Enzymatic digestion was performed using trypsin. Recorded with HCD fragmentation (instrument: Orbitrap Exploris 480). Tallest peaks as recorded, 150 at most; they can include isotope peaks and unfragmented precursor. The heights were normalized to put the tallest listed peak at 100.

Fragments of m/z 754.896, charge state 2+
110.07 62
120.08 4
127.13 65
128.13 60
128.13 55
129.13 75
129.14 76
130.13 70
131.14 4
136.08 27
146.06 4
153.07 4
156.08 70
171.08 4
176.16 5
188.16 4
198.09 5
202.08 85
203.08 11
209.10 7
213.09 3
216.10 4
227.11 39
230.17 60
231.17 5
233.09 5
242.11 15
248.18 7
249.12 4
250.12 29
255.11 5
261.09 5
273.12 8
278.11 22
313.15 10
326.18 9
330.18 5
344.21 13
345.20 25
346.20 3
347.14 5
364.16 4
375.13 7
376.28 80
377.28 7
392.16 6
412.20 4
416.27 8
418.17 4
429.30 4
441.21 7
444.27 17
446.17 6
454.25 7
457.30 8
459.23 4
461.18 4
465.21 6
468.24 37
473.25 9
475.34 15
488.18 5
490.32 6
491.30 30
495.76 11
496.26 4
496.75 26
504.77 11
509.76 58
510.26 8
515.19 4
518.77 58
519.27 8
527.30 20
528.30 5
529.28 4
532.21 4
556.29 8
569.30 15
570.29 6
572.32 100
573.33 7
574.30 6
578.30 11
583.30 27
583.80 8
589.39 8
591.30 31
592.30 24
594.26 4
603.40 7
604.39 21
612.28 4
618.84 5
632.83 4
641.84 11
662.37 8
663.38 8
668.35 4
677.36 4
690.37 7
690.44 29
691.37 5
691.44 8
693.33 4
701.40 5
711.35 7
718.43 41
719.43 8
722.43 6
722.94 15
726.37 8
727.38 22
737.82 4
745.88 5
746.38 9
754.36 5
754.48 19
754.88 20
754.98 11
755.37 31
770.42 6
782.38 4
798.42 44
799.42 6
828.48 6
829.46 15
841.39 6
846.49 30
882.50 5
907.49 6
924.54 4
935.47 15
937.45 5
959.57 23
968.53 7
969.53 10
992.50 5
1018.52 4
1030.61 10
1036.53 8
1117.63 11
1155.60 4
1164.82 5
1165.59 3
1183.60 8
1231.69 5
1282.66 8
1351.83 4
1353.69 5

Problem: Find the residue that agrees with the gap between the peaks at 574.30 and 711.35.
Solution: For a gap of 137.05, the match is histidine (H), with residue mass 137.06.

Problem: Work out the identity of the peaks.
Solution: y1 +H 156.08, y2 +A 227.11, y3 +V 326.18, y4 +F 473.25, y5 +T 574.30, y6 +H 711.35, y8 +PE 937.45, b1 +(tmt)-N 344.21, b2 +I 457.30, b3 +D 572.32, b5 +PE 798.42, b6 +H 935.47, b6++ 468.24, b7 +T 1036.53, b7++ 518.77, b8 +F 1183.60, b9 +V 1282.66, b9++ 641.84, b10++ +A 677.36, y2-H2O 209.10, y5-H2O 556.29, b6-H2O++ 459.23, b7-H2O 1018.52, b7-H2O++ 509.76, b9-H2O++ 632.83, b10-H2O++ 668.35, a2 429.30, a5 770.42, a6 907.49, a8 1155.60, parent-H2O++ 745.88, parent-NH3++ 746.38, parent++ 754.88, PEH internal 364.16, PEHT internal 465.21, PEHTF internal 612.28, H immonium 110.07, F immonium 120.08, tag ion 230.17, reporter ion 127.13, reporter ion 128.13, reporter ion 128.13, reporter ion 129.13, reporter ion 129.14, reporter ion 130.13, reporter ion 131.14, tag ion isotope 231.17, b7-H2O++ isotope 510.26, b7++ isotope 519.27, b3 isotope 573.33, b5 isotope 799.42

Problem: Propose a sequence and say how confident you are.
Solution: (tmt)-NIDPEHTFVAH [90%]

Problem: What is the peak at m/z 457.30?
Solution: m/z 457.30 is assigned as b2, that is, the first 2 residues (NI), charge 1+.

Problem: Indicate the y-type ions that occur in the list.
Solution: y1, y2, y3, y4, y5, y6 and y8.

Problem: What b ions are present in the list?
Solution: b1, b2, b3, b5, b6, b7, b8, b9 and b10.

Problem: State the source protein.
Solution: Ribosomal RNA small subunit methyltransferase E (EU348_15200, A0A411DQ43, Chryseobacterium indologenes), residues 151 to 161; it is shared, with other genes numbering 3.